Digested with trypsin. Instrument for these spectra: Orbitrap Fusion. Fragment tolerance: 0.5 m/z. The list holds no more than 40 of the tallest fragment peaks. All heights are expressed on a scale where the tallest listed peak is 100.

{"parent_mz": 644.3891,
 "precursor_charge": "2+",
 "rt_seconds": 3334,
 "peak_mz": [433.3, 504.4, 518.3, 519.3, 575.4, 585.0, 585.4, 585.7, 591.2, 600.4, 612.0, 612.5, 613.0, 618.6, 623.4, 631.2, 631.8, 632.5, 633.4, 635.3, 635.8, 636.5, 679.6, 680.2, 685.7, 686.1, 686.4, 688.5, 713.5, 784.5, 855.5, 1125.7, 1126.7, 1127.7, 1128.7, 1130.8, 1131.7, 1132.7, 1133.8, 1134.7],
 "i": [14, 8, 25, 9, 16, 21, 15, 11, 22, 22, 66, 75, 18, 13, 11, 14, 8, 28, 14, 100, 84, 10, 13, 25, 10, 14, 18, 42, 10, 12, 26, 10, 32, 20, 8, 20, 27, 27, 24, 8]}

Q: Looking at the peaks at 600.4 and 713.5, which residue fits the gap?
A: The separation is 113.1, consistent with leucine or isoleucine (L/I) at residue mass 113.1.

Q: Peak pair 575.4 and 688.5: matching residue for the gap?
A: The difference is 113.1, which corresponds to leucine or isoleucine (L/I), residue mass 113.1.

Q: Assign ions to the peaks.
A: 600.4 -> y5+ | 713.5 -> y6+ +L | 784.5 -> y7+ +A | 855.5 -> y8+ +A | 433.3 -> b1+ +(tmtpro)-Q | 504.4 -> b2+ +A | 575.4 -> b3+ +A | 688.5 -> b4+ +L | 635.3 -> p-H2O++

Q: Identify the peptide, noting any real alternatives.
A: (tmtpro)-QAALPSLQR
Confidence: 98%

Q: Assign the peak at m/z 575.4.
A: For m/z 575.4, the assignment is b3+: the first 3 residues (QAA), charge 1+.

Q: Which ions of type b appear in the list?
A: b1, b2, b3 and b4.